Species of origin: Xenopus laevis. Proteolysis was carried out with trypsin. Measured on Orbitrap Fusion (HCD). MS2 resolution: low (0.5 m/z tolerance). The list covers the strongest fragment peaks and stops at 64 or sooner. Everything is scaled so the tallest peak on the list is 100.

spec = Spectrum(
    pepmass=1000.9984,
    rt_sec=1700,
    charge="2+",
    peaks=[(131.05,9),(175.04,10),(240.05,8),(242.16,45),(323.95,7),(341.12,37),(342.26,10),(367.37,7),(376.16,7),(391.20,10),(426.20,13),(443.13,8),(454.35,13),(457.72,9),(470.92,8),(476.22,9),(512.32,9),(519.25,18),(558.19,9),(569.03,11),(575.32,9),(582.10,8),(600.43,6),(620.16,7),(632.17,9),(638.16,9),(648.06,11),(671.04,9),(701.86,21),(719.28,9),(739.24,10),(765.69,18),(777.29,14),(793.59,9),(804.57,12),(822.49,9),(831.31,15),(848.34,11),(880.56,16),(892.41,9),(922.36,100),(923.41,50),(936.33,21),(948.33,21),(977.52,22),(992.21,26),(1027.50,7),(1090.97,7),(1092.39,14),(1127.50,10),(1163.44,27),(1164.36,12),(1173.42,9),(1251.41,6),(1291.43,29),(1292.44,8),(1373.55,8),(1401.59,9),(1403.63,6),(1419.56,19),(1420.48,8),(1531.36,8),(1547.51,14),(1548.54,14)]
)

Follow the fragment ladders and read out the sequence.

The precursor at m/z 1000.9984 with charge 2+ has a neutral mass of 1999.982 Da.

y ions in order from the C-terminus, measured from water plus a proton (19.018):
y1 175.04: +156.02 = R
y3 391.20: +216.16 = a gap, perhaps C + L/I, or D + T, or E + S
y4 519.25: +128.05 = K/Q
y6 777.29: +258.04 = a mass that would fit E + E
y7 848.34: +71.05 = A
y8 977.52: +129.18 = E
y9 1092.39: +114.87 = D
y10 1163.44: +71.05 = A
y11 1291.43: +127.99 = K/Q
y12 1419.56: +128.13 = K/Q
y13 1547.51: +127.95 = K/Q
Remaining mass between the last y ion and MH+: 453.48 = a gap, not read here

b series read N-terminus first; origin at a proton (1.007):
b2 242.16: +241.15 = a gap, perhaps K/Q + L/I
b3 341.12: +98.96 = V
b4 454.35: +113.23 = L/I

The steps fix {241.15}VL(K/Q)(K/Q)(K/Q)ADEA{258.04}(K/Q){216.16}R, where a mass stands for residues that they leave open. I and L are not distinguished.

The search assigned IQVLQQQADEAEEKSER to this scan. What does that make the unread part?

241.15 Da is IQ, whose residues add up to 241.143.
258.04 Da is EE, whose residues add up to 258.085.
216.16 Da is SE, whose residues add up to 216.075.
The peptide's calculated mass is 1999.981 Da.

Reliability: 99%
Annotated peaks:
- 242.16: b2
- 341.12: b3
- 1291.43: y11
- 1163.44: y10
- 992.21: parent-H2O^2
- 977.52: y8
- 1419.56: y12
- 519.25: y4
- 880.56: y15^2
- 831.31: y7-NH3 or y14^2
- 1548.54: y13+i
- 1547.51: y13
- 777.29: y6
- 1092.39: y9
- 426.20: a4
- 454.35: b4
- 1164.36: y10+i
- 848.34: y7
- 175.04: y1
- 391.20: y3
- 1401.59: y12-H2O
- 892.41: b8-NH3
- 1292.44: y11+i
- 1420.48: y12+i